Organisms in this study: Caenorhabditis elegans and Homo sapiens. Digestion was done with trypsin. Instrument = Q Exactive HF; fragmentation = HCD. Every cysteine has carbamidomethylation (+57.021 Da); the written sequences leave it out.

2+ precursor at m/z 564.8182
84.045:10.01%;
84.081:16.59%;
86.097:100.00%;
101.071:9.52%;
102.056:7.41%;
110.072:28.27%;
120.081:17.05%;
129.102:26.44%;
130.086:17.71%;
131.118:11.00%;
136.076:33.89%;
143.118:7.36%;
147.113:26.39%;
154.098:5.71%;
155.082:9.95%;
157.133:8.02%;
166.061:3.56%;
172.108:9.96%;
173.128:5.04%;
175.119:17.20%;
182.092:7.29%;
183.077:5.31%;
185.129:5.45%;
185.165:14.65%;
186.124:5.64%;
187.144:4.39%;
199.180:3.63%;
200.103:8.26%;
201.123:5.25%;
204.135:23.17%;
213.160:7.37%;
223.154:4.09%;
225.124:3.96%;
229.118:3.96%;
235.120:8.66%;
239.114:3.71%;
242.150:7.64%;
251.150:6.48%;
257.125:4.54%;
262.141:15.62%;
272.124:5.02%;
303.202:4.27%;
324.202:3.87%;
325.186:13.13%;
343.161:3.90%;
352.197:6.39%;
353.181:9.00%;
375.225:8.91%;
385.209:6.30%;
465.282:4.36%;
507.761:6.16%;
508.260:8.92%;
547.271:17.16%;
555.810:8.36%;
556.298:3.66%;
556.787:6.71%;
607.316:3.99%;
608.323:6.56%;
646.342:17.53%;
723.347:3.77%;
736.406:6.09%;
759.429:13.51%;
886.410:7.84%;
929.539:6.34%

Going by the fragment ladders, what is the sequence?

Neutral mass 1127.622 Da (precursor m/z 564.8182, 2+).

y ions read from the C-terminal end; the starting point is water plus a proton (19.018):
y1 147.113: +128.095 = K
y2 262.141: +115.028 = D
y3 375.225: +113.084 = L/I
y5 547.271: +172.046 = a gap that fits D + G (order open)
y6 646.342: +99.071 = V
y7 759.429: +113.087 = L/I
y9 929.539: +170.110 = a gap that fits A + V, or G + L/I (order open)
The whole peptide (MH+) lies 199.09 above the last y ion, matching a gap that fits A + Q (order open)

b ladder, read from the N-terminal end, beginning with a proton (1.007):
b2 200.103: +199.096 = a gap that fits A + Q (order open)
b3 257.125: +57.022 = G

Across the two ladders, b 257.125 to the complement of y 759.429: 113.08 = L/I

These singly charged ions give only part of the sequence: [gap 199.096]GLLV[gap 172.046]LDK. Leu and Ile weigh the same, so both are written L.

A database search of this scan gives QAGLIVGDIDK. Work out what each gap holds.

The gap of 199.096 is QA, calculated 199.096.
The gap of 172.046 is GD, calculated 172.048.
Whole peptide: calculated 1127.619 Da, measured 1127.622.

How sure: 99%
Peaks accounted for: 147.113 y1; 262.141 y2; 375.225 y3; 547.271 y5; 646.342 y6; 759.429 y7; 929.539 y9; 200.103 b2; 257.125 b3; 129.102 y1-18; 130.086 y1-17; 182.092 b2-18; 183.077 b2-17; 239.114 b3-18; 352.197 b4-18; 353.181 b4-17; 465.282 b5-18; 736.406 b8-18; 101.071 a1; 172.108 a2; 555.810 p-18(2+); 556.298 p-17(2+); 185.165 internal IV-28; 201.123 internal DI-28; 213.160 internal IV; 229.118 internal DI; 242.150 internal AGL; 272.124 internal VGD; 385.209 internal IVGD; 84.045 Q-17 immonium; 84.081 K-17 immonium; 86.097 L/I immonium